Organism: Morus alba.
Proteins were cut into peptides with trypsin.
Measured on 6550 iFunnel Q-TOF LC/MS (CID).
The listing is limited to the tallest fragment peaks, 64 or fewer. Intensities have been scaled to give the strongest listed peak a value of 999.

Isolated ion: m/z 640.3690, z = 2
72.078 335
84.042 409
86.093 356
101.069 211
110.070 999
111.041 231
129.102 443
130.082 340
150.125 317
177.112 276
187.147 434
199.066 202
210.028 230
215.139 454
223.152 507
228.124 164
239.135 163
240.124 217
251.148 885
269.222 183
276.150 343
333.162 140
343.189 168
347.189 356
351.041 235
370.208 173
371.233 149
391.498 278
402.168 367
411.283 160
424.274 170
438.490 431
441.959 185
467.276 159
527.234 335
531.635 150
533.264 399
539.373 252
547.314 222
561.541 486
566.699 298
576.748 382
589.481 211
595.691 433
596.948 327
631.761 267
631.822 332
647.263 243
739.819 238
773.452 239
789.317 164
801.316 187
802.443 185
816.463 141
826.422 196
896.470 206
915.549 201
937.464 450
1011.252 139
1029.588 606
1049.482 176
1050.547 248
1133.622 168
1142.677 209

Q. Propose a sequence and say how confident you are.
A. HIQQLLTVAEK [99%]

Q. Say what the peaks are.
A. 72.078 = V immonium, 101.069 = Q immonium, 110.070 = H immonium, 129.102 = y1-H2O, 223.152 = a2, 251.148 = b2, 276.150 = y2, 347.189 = y3, 370.208 = int. IQQ, 467.276 = b8(2+), 816.463 = b7-H2O, 915.549 = b8-H2O, 1029.588 = y9, 1133.622 = b10, 1142.677 = y10

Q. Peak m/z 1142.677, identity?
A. The ion observed at m/z 1142.677 is y10. It represents the last 10 residues (IQQLLTVAEK), charge 1+.

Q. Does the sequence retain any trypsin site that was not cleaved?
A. No site was missed.

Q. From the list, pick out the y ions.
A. y2, y3, y9 and y10.